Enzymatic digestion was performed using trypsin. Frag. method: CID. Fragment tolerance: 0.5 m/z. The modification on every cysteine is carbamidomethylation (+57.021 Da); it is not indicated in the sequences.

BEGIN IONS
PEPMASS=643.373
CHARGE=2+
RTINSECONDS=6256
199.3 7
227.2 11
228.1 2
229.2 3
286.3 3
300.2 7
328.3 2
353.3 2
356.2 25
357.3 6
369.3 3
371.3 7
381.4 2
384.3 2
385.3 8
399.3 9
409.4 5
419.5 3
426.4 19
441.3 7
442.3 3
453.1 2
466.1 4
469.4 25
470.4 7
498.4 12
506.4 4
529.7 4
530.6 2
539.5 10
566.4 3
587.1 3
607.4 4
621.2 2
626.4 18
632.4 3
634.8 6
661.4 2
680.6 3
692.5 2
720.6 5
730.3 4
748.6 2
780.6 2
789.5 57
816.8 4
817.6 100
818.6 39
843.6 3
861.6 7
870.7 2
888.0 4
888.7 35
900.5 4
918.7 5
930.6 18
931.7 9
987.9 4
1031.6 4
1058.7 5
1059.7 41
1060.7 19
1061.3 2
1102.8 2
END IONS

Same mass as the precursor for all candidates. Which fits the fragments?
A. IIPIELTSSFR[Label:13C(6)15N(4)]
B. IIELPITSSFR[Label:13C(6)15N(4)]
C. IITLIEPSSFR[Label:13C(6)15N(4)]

Choice B, IIELPITSSFR[Label:13C(6)15N(4)]. Ion matches (b and y): 10 for A, 16 for B and 9 for C.

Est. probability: 0.99
Assignments: 199.3 = a2, 227.2 = b2, 328.3 = a3, 356.2 = b3, 357.3 = b3 iso1, 409.4 = y7^2+, 441.3 = a4, 469.4 = b4, 470.4 = b4 iso1, 506.4 = y4, 566.4 = b5, 587.1 = y10^2+, 607.4 = y5, 661.4 = b6-H2O, 780.6 = b7, 817.6 = y7, 818.6 = y7 iso1, 930.6 = y8, 931.7 = y8 iso1, 1059.7 = y9, 1060.7 = y9 iso1